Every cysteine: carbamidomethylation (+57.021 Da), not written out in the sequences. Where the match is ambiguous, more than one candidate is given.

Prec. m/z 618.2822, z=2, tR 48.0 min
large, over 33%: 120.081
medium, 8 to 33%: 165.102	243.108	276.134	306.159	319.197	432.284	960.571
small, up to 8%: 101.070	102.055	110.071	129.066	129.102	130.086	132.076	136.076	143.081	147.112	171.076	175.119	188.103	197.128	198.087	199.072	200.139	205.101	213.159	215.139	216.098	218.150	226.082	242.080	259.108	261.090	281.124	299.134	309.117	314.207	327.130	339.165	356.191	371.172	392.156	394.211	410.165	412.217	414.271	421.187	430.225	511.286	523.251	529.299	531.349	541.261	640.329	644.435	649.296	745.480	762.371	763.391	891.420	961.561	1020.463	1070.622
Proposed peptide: NTEEIIDDMR, fairly confident, 90%
Molecular formula: C49H82N14O21S | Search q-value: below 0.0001 | Protein: Antitoxin FitA-like ribbon-helix-helix domain-containing protein (HMPREF9195_02047, A0AA87NQC2) | Position in protein: 66-75 | Measured neutral mass: 1234.550 Da
Fragment ions:
* 102.055 = imm E
* 175.119 = y1
* 188.103 = a2
* 198.087 = b2-H2O
* 199.072 = b2-NH3
* 216.098 = b2
* 306.159 = y2
* 327.130 = b3-H2O
* 421.187 = y3
* 649.296 = y5
* 762.371 = y6
* 891.420 = y7
* 1020.463 = y8
Probably co-isolated: FQGGTTLVLTAK/2 at m/z 618.35, with y1 147.112, y2 218.150, b2 276.134, y3 319.197, y4 432.284, y5 531.349, y6 644.435, y7 745.480, y10 960.571

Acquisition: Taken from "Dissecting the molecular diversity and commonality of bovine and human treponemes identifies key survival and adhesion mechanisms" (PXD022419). The sample: material: cell pellet. Proteolysis: trypsin. Acquisition was done on Q Exactive.